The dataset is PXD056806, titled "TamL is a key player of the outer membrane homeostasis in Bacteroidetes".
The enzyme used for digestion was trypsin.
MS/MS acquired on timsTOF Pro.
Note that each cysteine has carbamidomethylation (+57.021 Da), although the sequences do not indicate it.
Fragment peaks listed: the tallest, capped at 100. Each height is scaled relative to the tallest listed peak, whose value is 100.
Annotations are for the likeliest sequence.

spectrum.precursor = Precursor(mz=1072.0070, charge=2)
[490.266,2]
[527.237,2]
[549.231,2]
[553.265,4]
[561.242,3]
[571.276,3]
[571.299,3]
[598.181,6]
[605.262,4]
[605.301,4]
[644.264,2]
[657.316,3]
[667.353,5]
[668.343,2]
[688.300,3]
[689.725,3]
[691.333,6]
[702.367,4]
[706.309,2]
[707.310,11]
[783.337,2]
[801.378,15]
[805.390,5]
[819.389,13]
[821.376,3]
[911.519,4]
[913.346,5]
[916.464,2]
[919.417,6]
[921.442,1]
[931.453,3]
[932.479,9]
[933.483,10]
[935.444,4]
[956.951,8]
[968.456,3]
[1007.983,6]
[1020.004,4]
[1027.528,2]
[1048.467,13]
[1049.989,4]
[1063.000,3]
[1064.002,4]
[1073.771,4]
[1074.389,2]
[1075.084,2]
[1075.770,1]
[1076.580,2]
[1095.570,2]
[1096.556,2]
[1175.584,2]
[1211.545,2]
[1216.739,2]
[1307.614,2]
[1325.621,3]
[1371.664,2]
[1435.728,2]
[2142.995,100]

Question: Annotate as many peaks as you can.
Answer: 490.27 y4 | 691.33 y6 | 805.39 y7 | 919.42 y8 | 1048.47 y9 | 1211.55 y10 | 956.95 y17^2 | 605.26 b6 | 706.31 b7 | 819.39 b8 | 932.48 b9 | 688.30 b7-H2O | 801.38 b8-H2O | 1063.00 precursor-H2O^2 | 2143.00 precursor | 933.48 b9 isotope

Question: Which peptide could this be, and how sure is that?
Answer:
1. MVSGTETIIYENNSNDSLR (confident, 99%)

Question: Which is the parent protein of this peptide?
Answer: Aminopeptidase N-like protein peptidase family M1 (Fjoh_4868, A5FA98), residues 69 to 87.

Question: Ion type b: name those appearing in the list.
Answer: b6, b7, b8 and b9.

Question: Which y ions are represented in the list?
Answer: y4, y6, y7, y8, y9, y10 and y17.